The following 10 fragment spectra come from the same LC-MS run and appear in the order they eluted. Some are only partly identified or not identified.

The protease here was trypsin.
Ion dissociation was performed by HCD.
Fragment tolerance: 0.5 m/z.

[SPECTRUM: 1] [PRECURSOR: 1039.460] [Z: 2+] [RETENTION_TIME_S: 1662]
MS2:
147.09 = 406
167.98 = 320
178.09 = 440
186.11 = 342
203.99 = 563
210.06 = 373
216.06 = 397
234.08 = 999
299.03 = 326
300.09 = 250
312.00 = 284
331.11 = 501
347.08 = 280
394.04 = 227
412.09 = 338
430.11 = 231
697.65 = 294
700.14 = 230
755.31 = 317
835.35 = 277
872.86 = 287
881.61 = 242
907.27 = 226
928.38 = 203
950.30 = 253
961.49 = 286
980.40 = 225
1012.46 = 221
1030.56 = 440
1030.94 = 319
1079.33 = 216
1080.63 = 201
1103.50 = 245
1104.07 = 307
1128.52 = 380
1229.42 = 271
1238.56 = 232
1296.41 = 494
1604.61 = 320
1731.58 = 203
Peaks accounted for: 147.09 = y1, 234.08 = y2, 347.08 = y3, 950.30 = y8, 1079.33 = y9, 881.61 = y15^2, 430.11 = b4, 1128.52 = b10, 1229.42 = b11, 1731.58 = b15, 216.06 = y2-H2O, 299.03 = b3-H2O, 412.09 = b4-H2O, 755.31 = a7, 1030.56 = prec-H2O^2
Rank 1: TSQLTDHSEETNSD[+57.0215]ELSK - 0.15; or TSQLTDHSEETNSDE[+57.0215]LSK - 0.15
Same sequence; the site is what is uncertain.

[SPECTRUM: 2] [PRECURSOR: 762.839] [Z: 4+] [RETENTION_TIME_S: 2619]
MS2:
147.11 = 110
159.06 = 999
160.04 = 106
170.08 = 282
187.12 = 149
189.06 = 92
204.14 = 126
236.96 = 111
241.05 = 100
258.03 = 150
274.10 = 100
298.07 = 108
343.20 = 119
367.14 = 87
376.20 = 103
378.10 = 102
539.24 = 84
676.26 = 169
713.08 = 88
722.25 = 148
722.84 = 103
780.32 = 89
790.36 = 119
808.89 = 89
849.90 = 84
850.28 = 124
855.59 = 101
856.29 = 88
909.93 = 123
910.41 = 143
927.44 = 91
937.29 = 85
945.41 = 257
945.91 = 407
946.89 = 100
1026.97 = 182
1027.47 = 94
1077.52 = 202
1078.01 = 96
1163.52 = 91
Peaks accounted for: none made
Rank 1: unassigned

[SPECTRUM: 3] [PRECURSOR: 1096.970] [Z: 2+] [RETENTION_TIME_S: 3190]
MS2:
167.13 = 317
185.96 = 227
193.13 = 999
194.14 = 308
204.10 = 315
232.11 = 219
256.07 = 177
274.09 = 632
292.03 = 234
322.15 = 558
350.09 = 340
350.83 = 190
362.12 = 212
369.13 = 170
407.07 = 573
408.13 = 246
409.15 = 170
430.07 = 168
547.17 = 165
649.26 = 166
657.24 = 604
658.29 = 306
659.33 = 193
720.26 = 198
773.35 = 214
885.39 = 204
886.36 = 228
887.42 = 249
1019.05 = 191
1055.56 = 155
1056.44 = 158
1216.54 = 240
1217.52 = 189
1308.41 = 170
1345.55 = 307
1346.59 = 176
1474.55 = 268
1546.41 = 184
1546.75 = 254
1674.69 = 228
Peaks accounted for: 232.11 = y2, 369.13 = y3, 657.24 = y6, 885.39 = y8, 1055.56 = y10, 350.09 = b2, 407.07 = b3, 649.26 = b5, 720.26 = b6, 1308.41 = b11, 193.13 = a1, 322.15 = a2, 658.29 = y6 13C
Rank 1: [+57.0215]-YEGLEAEEC[+57.0215]GILDGC[+57.0215]AHGR - 0.65; or YE[+57.0215]GLEAEEC[+57.0215]GILDGC[+57.0215]AHGR - 0.05
Same sequence; the site is what is uncertain.

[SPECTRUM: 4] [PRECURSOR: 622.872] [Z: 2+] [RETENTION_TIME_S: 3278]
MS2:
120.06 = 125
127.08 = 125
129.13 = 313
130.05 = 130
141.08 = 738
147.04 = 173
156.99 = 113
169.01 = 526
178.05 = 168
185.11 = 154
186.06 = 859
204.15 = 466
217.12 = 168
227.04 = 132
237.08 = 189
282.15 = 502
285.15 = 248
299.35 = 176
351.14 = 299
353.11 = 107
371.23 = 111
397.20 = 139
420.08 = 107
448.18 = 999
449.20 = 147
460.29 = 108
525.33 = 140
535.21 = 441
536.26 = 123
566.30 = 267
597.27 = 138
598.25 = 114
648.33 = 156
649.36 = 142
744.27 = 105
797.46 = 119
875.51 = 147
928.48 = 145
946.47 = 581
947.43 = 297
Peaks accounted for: 147.04 = y1, 204.15 = y2, 351.14 = y3, 448.18 = y4, 535.21 = y5, 648.33 = y6, 875.51 = y8, 946.47 = y9, 566.30 = y10^2, 597.27 = b5, 797.46 = b7, 129.13 = y1-H2O, 186.06 = y2-H2O, 928.48 = y9-H2O, 282.15 = b2-NH3, 353.11 = b3-NH3, 120.06 = immonium F, 449.20 = y4 13C, 536.26 = y5 13C, 947.43 = y9 13C
Rank 1: IK[+57.0215]ANLLSPFGK - 0.85; or [+57.0215]-IKANLLSPFGK - 0.05
Same sequence; the site is what is uncertain.

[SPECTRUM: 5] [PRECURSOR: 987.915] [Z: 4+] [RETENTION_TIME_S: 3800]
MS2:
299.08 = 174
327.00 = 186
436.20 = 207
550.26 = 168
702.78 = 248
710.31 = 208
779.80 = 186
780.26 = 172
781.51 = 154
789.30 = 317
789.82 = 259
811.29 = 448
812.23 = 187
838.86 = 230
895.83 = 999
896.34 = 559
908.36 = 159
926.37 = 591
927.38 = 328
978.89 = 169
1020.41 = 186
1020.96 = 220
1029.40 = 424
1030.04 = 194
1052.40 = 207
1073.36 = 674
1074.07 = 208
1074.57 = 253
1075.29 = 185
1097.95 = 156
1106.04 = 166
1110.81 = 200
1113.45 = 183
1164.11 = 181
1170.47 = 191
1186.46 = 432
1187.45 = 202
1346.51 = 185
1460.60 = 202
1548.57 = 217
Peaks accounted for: 436.20 = y3, 550.26 = y4, 710.31 = y5, 811.29 = y6, 926.37 = y7, 1073.36 = y8, 1186.46 = y9, 1346.51 = y10, 1460.60 = y11, 789.30 = b14^2, 838.86 = b15^2, 895.83 = b16^2, 908.36 = y7-H2O, 978.89 = b18-H2O^2 or y15-H2O^2, 812.23 = y6 13C, 927.38 = y7 13C, 1187.45 = y9 13C
Rank 1: LTDPHGPFAQC[+57.0215]H[+57.0215]SAVDPSTYYSNC[+57.0215]LFDTC[+57.0215]NC[+57.0215]EK - 0.10; or LTDPH[+57.0215]GPFAQC[+57.0215]HSAVDPSTYYSNC[+57.0215]LFDTC[+57.0215]NC[+57.0215]EK - 0.10; or [+57.0215]-LTDPHGPFAQC[+57.0215]HSAVDPSTYYSNC[+57.0215]LFDTC[+57.0215]NC[+57.0215]EK - 0.05
Same sequence; the site is what is uncertain.

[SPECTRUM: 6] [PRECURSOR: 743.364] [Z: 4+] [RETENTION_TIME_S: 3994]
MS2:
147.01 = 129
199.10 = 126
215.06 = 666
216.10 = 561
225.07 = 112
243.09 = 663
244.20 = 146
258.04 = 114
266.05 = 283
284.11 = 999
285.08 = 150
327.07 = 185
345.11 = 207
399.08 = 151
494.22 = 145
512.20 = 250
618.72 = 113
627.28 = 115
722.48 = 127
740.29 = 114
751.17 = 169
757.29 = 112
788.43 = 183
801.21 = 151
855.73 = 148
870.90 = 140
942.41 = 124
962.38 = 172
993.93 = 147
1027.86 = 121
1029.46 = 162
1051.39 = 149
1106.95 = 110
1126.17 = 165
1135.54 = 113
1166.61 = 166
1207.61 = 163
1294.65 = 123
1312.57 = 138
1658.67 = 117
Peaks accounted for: 147.01 = y1, 284.11 = y2, 399.08 = y3, 512.20 = y4, 627.28 = y5, 740.29 = y6, 1312.57 = y11, 1027.86 = y17^2, 1135.54 = y19^2, 757.29 = y19^3, 243.09 = b2, 788.43 = b7, 1029.46 = b9, 1658.67 = b14, 942.41 = b24^3, 266.05 = y2-H2O, 494.22 = y4-H2O, 1207.61 = y10-H2O, 1294.65 = y11-H2O, 962.38 = y16-H2O^2, 225.07 = b2-H2O, 1106.95 = b19-H2O^2, 215.06 = a2
Rank 1: IESQENSKLSQ[+0.9840]EFHSLEDKLDLDHK - 0.65; or IESQEN[+0.9840]SKLSQEFHSLEDKLDLDHK - 0.10; or IESQ[+0.9840]ENSKLSQEFHSLEDKLDLDHK - 0.05; or IESQENSKLSQEFHSLEDKLDLDHK as its M+1 isotope - 0.05

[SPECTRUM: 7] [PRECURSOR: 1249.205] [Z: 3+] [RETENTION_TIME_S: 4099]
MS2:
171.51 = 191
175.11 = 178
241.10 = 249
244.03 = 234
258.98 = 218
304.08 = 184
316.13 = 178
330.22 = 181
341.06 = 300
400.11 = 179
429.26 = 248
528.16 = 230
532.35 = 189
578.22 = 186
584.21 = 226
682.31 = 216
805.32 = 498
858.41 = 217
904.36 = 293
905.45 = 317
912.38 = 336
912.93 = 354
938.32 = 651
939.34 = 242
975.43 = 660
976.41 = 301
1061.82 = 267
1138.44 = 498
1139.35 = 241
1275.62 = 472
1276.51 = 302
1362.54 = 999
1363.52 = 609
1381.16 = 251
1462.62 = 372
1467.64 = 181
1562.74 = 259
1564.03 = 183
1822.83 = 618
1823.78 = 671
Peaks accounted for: 175.11 = y1, 304.08 = y2, 805.32 = y6, 904.36 = y7, 975.43 = y8, 1138.44 = y9, 1275.62 = y10, 1362.54 = y11, 1562.74 = y13, 1822.83 = y15, 912.38 = y15^2, 258.98 = b3, 858.41 = b9, 241.10 = b3-H2O, 341.06 = b4-NH3, 584.21 = b6-NH3, 1462.62 = b27-H2O^2 or b27-NH3^2, 1564.03 = b29^2 or y27-H2O^2, 976.41 = y8 13C, 1139.35 = y9 13C, 1276.51 = y10 13C, 1363.52 = y11 13C, 1823.78 = y15 13C
Rank 1: GNSVDQGLSQPTDDSC[+57.0215]FDPYTVSHYAVGEEWER - 0.90

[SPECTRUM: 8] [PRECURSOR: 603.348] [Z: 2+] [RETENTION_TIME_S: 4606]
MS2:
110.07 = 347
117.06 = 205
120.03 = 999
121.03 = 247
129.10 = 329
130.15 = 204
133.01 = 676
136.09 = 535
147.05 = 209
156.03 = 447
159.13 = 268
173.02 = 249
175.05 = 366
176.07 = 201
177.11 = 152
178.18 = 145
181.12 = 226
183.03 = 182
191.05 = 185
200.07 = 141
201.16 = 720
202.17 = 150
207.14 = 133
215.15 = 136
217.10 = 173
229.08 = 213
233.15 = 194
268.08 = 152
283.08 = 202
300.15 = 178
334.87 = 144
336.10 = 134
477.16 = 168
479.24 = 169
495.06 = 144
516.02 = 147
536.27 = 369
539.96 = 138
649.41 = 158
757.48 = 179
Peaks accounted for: 156.03 = y1, 479.24 = y4, 536.27 = y5, 649.41 = y6, 229.08 = b2, 300.15 = b3, 201.16 = a2, 110.07 = immonium H
Rank 1: DIASGLIGPLIH - 0.99

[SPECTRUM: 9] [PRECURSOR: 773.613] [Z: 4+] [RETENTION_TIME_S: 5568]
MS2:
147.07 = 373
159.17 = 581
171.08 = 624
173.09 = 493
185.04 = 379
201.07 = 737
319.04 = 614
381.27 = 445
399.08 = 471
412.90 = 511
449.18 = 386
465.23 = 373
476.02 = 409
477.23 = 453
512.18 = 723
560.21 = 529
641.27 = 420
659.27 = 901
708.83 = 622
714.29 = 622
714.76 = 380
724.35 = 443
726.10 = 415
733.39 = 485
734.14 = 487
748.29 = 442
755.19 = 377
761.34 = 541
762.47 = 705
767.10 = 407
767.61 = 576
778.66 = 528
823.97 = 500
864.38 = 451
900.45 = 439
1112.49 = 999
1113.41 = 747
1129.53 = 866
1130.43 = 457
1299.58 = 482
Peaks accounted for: none made
Rank 1: unidentified

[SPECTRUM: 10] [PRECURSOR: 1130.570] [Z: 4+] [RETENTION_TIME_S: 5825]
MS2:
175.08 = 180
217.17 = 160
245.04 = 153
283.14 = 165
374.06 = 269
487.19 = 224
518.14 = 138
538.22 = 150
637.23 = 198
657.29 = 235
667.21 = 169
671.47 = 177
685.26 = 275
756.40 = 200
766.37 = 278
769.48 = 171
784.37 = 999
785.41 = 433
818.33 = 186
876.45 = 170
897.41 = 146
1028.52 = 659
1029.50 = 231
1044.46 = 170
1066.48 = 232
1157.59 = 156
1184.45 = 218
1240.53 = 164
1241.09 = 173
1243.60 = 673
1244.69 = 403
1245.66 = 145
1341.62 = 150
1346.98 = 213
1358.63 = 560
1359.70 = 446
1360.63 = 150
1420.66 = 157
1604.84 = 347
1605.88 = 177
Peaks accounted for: 175.08 = y1, 818.33 = y6, 1028.52 = y8, 1243.60 = y10, 1358.63 = y11, 1604.84 = y13, 1184.45 = y19^2, 1241.09 = y20^2, 1346.98 = y22^2, 1420.66 = y23^2, 538.22 = b5, 685.26 = b6, 784.37 = b7, 1066.48 = b10, 1341.62 = y11-NH3, 667.21 = b6-H2O, 766.37 = b7-H2O, 657.29 = a6, 756.40 = a7, 785.41 = b7 13C, 1029.50 = y8 13C, 1244.69 = y10 13C, 1359.70 = y11 13C, 1605.88 = y13 13C
Rank 1: LHTDAFVPGQPFELQFLVLENEYQVFVN[+0.9840]SKPIC[+57.0215]QFAHR - 0.70